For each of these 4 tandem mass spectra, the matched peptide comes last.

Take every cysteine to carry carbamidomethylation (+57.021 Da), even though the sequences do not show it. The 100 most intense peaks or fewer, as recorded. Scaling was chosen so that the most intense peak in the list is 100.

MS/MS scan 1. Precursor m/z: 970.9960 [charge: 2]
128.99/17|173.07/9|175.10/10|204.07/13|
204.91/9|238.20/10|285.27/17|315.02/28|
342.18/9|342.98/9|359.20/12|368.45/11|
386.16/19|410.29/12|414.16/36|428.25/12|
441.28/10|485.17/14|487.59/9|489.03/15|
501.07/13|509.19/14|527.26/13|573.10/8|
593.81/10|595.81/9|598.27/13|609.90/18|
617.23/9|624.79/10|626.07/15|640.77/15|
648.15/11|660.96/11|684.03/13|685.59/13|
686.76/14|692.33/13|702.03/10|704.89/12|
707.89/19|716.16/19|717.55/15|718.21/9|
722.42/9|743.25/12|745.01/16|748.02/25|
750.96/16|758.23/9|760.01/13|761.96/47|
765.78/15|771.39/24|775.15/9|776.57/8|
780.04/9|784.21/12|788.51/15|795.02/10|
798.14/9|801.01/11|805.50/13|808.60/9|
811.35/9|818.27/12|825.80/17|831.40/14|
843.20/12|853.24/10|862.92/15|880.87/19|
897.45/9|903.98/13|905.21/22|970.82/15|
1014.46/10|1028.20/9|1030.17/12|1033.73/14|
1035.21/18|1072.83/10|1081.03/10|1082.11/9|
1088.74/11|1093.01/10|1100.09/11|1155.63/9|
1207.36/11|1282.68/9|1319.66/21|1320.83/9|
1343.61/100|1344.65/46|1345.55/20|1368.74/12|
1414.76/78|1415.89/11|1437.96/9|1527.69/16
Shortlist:
  AGADVIAPSAAMDGQVQAIR, probability 99%
Measured neutral mass: 1939.977 Da
Fragment assignments: b2 = 128.99 | y1 = 175.10 | b4 = 315.02 | y3-NH3 = 342.18 | y3 = 359.20 | a5 = 386.16 | b5 = 414.16 | b6-H2O = 509.19 | b6 = 527.26 | b7 = 598.27 | y14^2 = 707.89 | y7 = 771.39 | y13 = 1343.61 | y13+i = 1344.65 | y14 = 1414.76 | y14+i = 1415.89 | y15 = 1527.69

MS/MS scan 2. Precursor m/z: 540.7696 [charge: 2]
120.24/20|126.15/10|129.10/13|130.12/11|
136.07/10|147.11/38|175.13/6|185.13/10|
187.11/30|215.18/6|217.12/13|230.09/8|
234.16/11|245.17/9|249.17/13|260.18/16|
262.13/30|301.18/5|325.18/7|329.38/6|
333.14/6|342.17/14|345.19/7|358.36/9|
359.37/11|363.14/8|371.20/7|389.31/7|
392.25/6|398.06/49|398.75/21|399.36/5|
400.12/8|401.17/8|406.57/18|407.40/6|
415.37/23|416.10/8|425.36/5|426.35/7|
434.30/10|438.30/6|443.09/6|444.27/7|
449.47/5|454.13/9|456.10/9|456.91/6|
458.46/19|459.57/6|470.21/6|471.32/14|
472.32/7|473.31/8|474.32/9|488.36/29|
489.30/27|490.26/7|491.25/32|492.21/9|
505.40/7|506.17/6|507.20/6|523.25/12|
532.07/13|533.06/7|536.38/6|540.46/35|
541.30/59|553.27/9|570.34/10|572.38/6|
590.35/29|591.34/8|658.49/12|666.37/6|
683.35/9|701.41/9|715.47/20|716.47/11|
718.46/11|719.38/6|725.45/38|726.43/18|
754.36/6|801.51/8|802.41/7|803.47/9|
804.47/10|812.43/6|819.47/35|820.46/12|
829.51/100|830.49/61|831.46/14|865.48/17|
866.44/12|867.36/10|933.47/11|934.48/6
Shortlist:
  FNTQVGTADK, probability 99%
Measured neutral mass: 1079.525 Da
Fragment assignments: y1-H2O = 129.10 | y1 = 147.11 | a2 = 234.16 | y2-NH3 or b2-NH3 = 245.17 | y2 or b2 = 262.13 | y3 = 333.14 | b3-H2O = 345.19 | b3 = 363.14 | y4 = 434.30 | b4-NH3 or y5-NH3 = 474.32 | y5 or b4 = 491.25 | prec-H2O^2 = 532.07 | y6 or b5 = 590.35 | y7-NH3 = 701.41 | y7 = 718.46 | y7+i = 719.38 | y8 = 819.47 | y8+i = 820.46 | y9 = 933.47 | b9 = 934.48

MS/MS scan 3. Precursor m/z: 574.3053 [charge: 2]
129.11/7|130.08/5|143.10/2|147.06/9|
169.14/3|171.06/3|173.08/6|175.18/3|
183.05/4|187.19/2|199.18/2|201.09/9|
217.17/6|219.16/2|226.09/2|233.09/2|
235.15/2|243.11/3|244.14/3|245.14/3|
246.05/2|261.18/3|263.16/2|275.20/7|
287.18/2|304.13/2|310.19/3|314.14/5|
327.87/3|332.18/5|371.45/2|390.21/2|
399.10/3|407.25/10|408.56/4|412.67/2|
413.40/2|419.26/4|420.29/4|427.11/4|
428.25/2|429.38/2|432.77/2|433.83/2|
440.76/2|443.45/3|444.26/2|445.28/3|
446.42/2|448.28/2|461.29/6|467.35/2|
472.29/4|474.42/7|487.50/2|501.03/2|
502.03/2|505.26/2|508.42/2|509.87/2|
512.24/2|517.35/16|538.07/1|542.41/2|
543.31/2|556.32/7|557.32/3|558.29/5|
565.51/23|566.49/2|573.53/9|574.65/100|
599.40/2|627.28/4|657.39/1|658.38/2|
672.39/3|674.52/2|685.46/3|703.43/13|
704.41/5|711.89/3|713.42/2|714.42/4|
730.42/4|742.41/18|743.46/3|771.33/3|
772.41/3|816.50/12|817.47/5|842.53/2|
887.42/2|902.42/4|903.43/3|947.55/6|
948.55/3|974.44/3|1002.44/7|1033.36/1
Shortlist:
  EAMLEIADKK, probability 99%
Measured neutral mass: 1146.596 Da
Fragment assignments: y1-H2O = 129.11 | y1 = 147.06 | a2 = 173.08 | b2-H2O = 183.05 | b2 = 201.09 | y2 = 275.20 | a3 = 304.13 | b3-H2O = 314.14 | b3 = 332.18 | y3 = 390.21 | b4 = 445.28 | y4 = 461.29 | y8^2 = 474.42 | y9^2 = 509.87 | b5-H2O = 556.32 | prec-H2O^2 = 565.51 | y6 = 703.43 | y6+i = 704.41 | y7 = 816.50 | y7+i = 817.47 | y8 = 947.55 | y8+i = 948.55

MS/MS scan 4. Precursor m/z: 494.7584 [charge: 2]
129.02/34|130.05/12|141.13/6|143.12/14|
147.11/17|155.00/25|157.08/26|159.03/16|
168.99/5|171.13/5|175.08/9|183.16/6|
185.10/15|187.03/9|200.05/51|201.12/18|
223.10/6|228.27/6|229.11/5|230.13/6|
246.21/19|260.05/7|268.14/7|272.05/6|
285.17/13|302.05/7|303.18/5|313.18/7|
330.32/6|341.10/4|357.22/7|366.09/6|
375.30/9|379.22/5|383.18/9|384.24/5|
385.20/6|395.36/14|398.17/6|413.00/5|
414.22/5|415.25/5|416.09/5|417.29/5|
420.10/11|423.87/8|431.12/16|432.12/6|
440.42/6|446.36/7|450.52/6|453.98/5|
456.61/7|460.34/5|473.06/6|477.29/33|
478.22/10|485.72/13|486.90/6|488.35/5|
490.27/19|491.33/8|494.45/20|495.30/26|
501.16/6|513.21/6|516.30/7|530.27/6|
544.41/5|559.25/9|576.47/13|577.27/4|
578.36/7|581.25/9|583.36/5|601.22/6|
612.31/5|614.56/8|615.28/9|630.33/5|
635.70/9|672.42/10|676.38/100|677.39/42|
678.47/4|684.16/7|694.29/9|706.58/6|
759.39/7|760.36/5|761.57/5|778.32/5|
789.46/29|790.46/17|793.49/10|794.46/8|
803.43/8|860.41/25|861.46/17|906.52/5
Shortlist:
  GAALWDEVK, probability 99%
Measured neutral mass: 987.502 Da
Fragment assignments: b2 = 129.02 | y1 = 147.11 | imm. W = 159.03 | b3 = 200.05 | y2 = 246.21 | a4 = 285.17 | b4 = 313.18 | y3-H2O = 357.22 | y3 = 375.30 | y6^2 = 395.36 | prec-H2O^2 = 485.72 | y4 = 490.27 | y5 = 676.38 | y5+i = 677.39 | y6 = 789.46 | y6+i = 790.46 | y7 = 860.41 | y7+i = 861.46

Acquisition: The sample was digested using trypsin. Recorded with HCD fragmentation (instrument: Orbitrap Fusion). Low-resolution MS/MS; allow 0.5 m/z on fragment masses.